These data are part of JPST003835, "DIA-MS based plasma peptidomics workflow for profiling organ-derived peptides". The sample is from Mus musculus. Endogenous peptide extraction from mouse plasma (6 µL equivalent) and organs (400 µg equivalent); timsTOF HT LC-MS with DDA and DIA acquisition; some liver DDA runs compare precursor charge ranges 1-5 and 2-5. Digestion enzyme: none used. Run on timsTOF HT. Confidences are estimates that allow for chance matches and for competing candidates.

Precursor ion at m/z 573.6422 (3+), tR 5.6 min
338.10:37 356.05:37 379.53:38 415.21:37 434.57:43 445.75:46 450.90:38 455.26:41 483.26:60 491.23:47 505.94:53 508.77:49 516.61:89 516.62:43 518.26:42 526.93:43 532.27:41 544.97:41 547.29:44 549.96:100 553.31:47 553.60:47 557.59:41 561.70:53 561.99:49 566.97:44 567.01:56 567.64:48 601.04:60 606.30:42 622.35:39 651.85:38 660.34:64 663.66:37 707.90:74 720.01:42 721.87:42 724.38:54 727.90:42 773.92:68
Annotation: 415.21 = b8²⁺; 445.75 = y9²⁺; 549.96 = y16³⁺; 567.64 = prec-H2O³⁺; 651.85 = y13-NH3²⁺; 660.34 = y13²⁺; 724.38 = y14²⁺; 773.92 = y15²⁺
Match: ATVQSREGGKVTAKTEG
Chance of being right: 90%
Alternatives: n/a
Modified residues: none
Calculated mass: 1717.8959 Da
Matched intensity: 23%
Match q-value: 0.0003
Measured neutral mass: 1717.905 Da